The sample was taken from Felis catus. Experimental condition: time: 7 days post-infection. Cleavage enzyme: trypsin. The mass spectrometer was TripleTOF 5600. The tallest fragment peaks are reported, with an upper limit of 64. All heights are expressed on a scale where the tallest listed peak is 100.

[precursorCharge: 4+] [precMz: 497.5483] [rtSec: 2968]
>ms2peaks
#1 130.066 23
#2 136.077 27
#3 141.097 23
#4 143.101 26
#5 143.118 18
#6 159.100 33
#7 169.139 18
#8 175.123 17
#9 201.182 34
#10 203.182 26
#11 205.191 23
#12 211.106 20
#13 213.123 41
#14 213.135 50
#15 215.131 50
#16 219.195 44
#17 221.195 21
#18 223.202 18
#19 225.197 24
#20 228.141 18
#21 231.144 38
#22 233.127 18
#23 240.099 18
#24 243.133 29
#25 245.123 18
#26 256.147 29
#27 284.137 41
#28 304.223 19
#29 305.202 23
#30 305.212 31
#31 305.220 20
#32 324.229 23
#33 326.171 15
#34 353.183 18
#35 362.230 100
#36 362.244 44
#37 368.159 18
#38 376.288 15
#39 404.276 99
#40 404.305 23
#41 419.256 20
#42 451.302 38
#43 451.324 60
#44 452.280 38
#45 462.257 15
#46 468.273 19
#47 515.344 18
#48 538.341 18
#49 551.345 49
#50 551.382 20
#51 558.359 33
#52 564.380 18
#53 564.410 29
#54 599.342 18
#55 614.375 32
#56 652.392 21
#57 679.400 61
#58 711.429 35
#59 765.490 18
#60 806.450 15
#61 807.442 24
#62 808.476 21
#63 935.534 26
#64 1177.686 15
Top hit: [+304.2054]-VFQQQLEVFLK[+304.2054]
Assignment confidence: almost certain
Also possible: none
Modified residues: an iTRAQ 8-plex tag on the N-terminus and an iTRAQ 8-plex tag on K11
Calculated mass: 1986.1764 Da
Precursor error: -6.2 ppm
Share of listed intensity explained: 20%
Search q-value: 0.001
Protein match: Betaine--homocysteine S-methyltransferase 1 (BHMT, A0ABI7YFE4)
Species: Felis catus
Residues whose order the peaks leave open: L6-F9
Matched peaks: 305.212 intact tag; 376.288 a1; 404.276 b1; 451.324 y1; 551.345 b2; 564.410 y2; 679.400 b3; 935.534 b5